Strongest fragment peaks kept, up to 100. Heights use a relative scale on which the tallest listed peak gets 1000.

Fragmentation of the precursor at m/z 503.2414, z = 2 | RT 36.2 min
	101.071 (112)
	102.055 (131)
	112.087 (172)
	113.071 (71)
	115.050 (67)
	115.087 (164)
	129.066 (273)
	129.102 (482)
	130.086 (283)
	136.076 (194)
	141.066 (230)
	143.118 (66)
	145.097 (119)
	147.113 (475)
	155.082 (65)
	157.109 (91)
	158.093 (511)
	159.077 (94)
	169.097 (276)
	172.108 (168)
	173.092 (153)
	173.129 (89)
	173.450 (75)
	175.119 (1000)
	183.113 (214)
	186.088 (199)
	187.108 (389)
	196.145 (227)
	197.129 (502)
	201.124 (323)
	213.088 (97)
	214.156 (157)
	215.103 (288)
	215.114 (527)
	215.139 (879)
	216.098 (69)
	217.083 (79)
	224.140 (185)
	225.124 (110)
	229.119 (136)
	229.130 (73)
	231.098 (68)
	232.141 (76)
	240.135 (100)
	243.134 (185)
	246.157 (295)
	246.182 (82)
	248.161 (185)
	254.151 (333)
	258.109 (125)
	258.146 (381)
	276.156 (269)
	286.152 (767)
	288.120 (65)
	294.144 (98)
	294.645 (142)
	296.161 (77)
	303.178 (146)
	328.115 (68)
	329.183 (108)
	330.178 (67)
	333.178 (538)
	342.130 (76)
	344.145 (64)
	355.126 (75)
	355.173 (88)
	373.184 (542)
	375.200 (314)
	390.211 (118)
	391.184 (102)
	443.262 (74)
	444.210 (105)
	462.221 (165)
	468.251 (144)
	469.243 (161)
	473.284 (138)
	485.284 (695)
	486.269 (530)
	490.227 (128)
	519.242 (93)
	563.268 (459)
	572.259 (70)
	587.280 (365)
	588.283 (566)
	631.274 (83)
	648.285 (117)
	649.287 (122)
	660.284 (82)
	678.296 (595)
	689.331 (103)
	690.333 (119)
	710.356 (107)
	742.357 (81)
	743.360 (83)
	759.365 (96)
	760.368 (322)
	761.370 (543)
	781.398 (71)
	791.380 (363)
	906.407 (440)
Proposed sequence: VDIDTEGEK
Confidence in the match: almost certain
PTMs: none
Calculated monoisotopic mass: 1004.4662 Da
Mass error: +2.0 ppm
Matched intensity: 25%
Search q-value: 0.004
Specificity: one end was not made by the enzyme
Stretches of unproven order: none
Assigned peaks: y6 = 678.296, y3 = 333.178, y1-18 = 129.102, y1 = 147.113, y5 = 563.268, y8 = 906.407, a2 = 187.108, y2-18 = 258.146, y7 = 791.380, b2 = 215.103, y1-17 = 130.086, y2 = 276.156, y4 = 462.221, E immonium = 102.055, y4-18 = 444.210, y6-18 = 660.284, internal TEG = 288.120, internal DID = 344.145

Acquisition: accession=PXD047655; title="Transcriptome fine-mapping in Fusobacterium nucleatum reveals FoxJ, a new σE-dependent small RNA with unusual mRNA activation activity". Sample source (organism): Fusobacterium nucleatum subsp. nucleatum ATCC 23726. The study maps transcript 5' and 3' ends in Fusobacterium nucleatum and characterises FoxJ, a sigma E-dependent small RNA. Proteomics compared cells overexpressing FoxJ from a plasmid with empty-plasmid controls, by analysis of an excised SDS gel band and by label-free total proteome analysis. For digestion, trypsin was used. For these measurements the instrument was Orbitrap Fusion and fragmentation was done by HCD.